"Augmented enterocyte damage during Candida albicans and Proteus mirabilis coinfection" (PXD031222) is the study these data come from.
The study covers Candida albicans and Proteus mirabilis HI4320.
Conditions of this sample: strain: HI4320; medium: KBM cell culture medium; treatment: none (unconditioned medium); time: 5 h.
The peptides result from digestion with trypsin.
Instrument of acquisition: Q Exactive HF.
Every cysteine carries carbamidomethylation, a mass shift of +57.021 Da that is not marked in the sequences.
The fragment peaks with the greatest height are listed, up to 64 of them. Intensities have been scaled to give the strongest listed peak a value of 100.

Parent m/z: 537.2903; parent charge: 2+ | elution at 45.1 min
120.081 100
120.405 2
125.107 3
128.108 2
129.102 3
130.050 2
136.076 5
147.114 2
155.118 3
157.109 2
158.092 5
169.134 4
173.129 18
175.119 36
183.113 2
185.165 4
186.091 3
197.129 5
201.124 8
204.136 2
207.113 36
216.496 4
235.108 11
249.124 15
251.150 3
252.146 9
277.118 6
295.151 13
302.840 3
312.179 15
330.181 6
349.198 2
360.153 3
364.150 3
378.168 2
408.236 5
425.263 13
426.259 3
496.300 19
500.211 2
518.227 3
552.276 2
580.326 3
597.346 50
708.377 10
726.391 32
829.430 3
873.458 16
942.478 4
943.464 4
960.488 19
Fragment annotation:
y1+ 175.12
y2+ 312.18
y3+ 425.26
y4+ 496.30
y5+ 597.35
y6+ 726.39
y7+ 873.46
y8+ 960.49
b2+ 201.12
y1-H2O+ 157.11
y1-NH3+ 158.09
y2-NH3+ 295.15
y3-NH3+ 408.24
y5-NH3+ 580.33
y6-H2O+ 708.38
y8-H2O+ 942.48
y8-NH3+ 943.46
b2-H2O+ 183.11
b3-H2O+ 330.18
a2+ 173.13
internal-SF-CO 207.11
internal-SF 235.11
internal-FE-CO 249.12
internal-IH 251.15
internal-FE 277.12
internal-FET-H2O 360.15
internal-SFE 364.15
internal-FET 378.17
immonium F 120.08
Assignment: LSFETAIHR
P(correct): 0.99
Modified residues: none | Molecular formula: C48H76N14O14 | Error: -0.5 ppm | Share of listed intensity explained: 86% | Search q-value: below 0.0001 | Protein: Aspartate carbamoyltransferase catalytic subunit (pyrB, B4F2M2) | Location: 58-66 | Organism: Proteus mirabilis | Order taken from the database: none